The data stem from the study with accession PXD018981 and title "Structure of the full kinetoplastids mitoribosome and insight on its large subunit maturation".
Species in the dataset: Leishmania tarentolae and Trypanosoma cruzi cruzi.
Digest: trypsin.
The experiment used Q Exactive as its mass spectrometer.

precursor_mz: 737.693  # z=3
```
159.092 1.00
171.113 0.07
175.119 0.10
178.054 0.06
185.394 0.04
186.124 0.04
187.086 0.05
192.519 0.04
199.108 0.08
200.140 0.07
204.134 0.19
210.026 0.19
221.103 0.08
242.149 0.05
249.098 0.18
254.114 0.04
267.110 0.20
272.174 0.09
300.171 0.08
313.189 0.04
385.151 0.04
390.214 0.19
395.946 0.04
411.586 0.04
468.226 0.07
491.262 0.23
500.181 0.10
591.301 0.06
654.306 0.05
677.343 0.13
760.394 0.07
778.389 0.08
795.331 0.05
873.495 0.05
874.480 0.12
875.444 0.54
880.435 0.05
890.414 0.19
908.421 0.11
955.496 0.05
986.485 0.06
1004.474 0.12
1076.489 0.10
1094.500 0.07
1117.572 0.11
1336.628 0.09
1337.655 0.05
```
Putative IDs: {"EHDQREIWLEPTWTWGK": "very strong"}
Mods: none
Calculated monoisotopic mass: 2210.0545 Da
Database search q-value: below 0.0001
Protein's organism: Leishmania tarentolae
Observed mass: 2210.057 Da
Assignments:
```
159.092 1.00 (imm. W)
171.113 0.07 (internal PT-CO)
175.119 0.10 (?)
178.054 0.06 (?)
185.394 0.04 (?)
186.124 0.04 (y2-H2O)
187.086 0.05 (?)
192.519 0.04 (?)
199.108 0.08 (internal PT)
200.140 0.07 (?)
204.134 0.19 (y2)
210.026 0.19 (?)
221.103 0.08 (?)
242.149 0.05 (?)
249.098 0.18 (b2-H2O)
254.114 0.04 (?)
267.110 0.20 (b2)
272.174 0.09 (internal IW-CO)
300.171 0.08 (internal IW)
313.189 0.04 (?)
385.151 0.04 (?)
390.214 0.19 (y3)
395.946 0.04 (?)
411.586 0.04 (?)
468.226 0.07 (?)
491.262 0.23 (y4)
500.181 0.10 (?)
591.301 0.06 (?)
654.306 0.05 (?)
677.343 0.13 (y5)
760.394 0.07 (?)
778.389 0.08 (y6)
795.331 0.05 (b6)
873.495 0.05 (?)
874.480 0.12 (?)
875.444 0.54 (y7)
880.435 0.05 (?)
890.414 0.19 (b7-H2O)
908.421 0.11 (b7)
955.496 0.05 (?)
986.485 0.06 (y8-H2O)
1004.474 0.12 (y8)
1076.489 0.10 (b8-H2O)
1094.500 0.07 (b8)
1117.572 0.11 (y9)
1336.628 0.09 (b10)
1337.655 0.05 (?)
```